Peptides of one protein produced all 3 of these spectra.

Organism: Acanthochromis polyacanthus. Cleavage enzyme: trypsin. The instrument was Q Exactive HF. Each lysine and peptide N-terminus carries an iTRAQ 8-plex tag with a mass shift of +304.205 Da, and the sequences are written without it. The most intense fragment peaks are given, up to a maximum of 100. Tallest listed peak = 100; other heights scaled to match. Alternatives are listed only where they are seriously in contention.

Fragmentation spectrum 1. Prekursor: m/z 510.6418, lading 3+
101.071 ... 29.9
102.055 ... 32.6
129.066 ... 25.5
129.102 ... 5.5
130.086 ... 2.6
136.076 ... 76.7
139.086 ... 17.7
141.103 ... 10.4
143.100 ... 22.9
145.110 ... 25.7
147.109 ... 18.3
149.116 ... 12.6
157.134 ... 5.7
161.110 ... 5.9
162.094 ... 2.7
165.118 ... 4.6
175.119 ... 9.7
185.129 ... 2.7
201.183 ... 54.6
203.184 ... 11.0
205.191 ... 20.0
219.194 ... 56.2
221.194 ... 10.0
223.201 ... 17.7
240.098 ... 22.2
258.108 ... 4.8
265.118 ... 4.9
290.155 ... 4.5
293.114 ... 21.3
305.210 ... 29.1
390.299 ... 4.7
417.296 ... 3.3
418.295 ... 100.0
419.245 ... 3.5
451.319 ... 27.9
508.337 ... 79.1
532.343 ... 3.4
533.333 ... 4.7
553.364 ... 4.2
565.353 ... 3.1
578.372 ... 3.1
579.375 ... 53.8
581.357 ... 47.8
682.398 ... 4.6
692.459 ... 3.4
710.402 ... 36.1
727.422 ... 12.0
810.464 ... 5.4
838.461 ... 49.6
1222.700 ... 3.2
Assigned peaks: 451.32 y_1 +K | 508.34 y_2 +G | 579.38 y_3 +A | 692.46 y_4 +L | 418.30 b_1 +L | 581.36 b_2 +Y | 710.40 b_3 +E | 838.46 b_4 +Q | 390.30 a_1 | 553.36 a_2 | 682.40 a_3 | 810.46 a_4 | 129.07 AG internal | 157.13 LA-28 internal | 185.13 LA internal | 240.10 EQ-18 internal | 258.11 EQ internal | 265.12 YE-28 internal | 293.11 YE internal | 101.07 imm(Q) | 102.06 imm(E) | 136.08 imm(Y) | 305.21 intact tag
Peptide matches:
* LYEQLAGK (prob. 99%)

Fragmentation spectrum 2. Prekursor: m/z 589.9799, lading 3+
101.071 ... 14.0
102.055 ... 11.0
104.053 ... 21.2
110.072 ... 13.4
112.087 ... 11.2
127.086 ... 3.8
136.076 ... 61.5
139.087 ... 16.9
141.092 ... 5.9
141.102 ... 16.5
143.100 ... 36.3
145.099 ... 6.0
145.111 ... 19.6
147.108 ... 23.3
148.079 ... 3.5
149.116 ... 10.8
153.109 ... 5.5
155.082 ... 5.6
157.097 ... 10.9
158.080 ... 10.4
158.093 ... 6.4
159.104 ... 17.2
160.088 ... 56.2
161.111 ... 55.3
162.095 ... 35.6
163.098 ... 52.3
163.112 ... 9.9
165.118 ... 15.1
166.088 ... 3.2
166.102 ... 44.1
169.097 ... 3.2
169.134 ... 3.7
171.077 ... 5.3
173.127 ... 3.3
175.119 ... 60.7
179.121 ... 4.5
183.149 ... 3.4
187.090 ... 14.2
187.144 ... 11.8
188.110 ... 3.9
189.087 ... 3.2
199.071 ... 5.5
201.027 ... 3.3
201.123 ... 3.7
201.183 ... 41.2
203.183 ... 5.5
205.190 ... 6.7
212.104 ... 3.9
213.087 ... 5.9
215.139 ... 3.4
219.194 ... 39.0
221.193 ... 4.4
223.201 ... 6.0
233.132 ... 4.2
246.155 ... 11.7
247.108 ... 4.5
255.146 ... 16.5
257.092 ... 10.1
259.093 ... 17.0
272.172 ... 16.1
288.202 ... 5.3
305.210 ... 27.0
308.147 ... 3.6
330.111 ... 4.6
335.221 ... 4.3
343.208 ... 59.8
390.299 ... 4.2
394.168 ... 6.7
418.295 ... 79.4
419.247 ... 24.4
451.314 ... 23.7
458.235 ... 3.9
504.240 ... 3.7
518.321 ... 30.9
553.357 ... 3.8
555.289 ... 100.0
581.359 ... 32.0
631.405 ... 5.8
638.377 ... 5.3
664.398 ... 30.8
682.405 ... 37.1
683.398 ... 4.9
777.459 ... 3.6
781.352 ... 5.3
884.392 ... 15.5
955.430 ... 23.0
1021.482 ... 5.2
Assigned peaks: 175.12 y_1 +R | 272.17 y_2 +P | 343.21 y_3 +A | 458.24 y_4 +D | 555.29 y_5 +P | 418.30 b_1 +L | 581.36 b_2 +Y | 682.41 b_3 +T | 158.09 y_1-17 | 255.15 y_2-17 | 884.39 y_8-18 | 955.43 y_9-18 | 664.40 b_3-18 | 390.30 a_1 | 104.05 imm(M) | 112.09 imm(R-17) | 136.08 imm(Y) | 305.21 intact tag
Peptide matches:
* LYTLAMTDPDAPR (prob. 99%)

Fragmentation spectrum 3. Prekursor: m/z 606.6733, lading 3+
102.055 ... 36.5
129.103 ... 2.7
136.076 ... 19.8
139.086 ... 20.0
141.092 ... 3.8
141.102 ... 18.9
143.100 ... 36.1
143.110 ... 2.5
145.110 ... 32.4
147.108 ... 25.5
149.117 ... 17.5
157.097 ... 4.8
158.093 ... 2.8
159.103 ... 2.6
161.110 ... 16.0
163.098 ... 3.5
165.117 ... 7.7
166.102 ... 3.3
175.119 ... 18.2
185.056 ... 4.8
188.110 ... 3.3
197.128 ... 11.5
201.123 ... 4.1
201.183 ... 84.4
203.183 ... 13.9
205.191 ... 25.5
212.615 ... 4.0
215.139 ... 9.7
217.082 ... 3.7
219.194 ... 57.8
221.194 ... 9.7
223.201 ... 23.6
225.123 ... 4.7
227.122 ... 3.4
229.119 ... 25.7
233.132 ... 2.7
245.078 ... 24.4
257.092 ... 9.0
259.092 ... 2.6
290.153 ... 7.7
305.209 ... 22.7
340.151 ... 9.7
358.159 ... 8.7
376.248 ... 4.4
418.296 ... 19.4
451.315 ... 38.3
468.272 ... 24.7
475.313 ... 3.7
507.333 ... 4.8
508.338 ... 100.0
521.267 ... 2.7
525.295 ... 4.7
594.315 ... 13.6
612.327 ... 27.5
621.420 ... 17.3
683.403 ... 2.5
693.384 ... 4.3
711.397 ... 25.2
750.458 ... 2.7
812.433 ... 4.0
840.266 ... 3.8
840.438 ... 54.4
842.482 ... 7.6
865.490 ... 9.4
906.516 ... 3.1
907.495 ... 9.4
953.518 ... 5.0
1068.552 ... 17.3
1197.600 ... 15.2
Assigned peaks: 451.32 y_1 +K | 508.34 y_2 +G | 621.42 y_3 +L | 750.46 y_4 +E | 865.49 y_5 +D | 468.27 b_1 +Y | 525.30 b_2 +G | 612.33 b_3 +S | 711.40 b_4 +V | 840.44 b_5 +E | 953.52 b_6 +I | 1068.55 b_7 +D | 1197.60 b_8 +E | 594.32 b_3-18 | 693.38 b_4-18 | 683.40 a_4 | 340.15 EID-18 internal | 358.16 EID internal | 102.06 imm(E) | 136.08 imm(Y) | 305.21 intact tag
Peptide matches:
* YGSVEIDELGK (prob. 99%)

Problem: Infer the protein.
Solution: Phosphatidylethanolamine binding protein 1 (A0A3Q1GL66).

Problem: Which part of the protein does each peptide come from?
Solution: YGSVEIDELGK (29-39), LYTLAMTDPDAPR (63-75), LYEQLAGK (180-187).

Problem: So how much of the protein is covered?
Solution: 17% coverage, from 32 of 187 residues.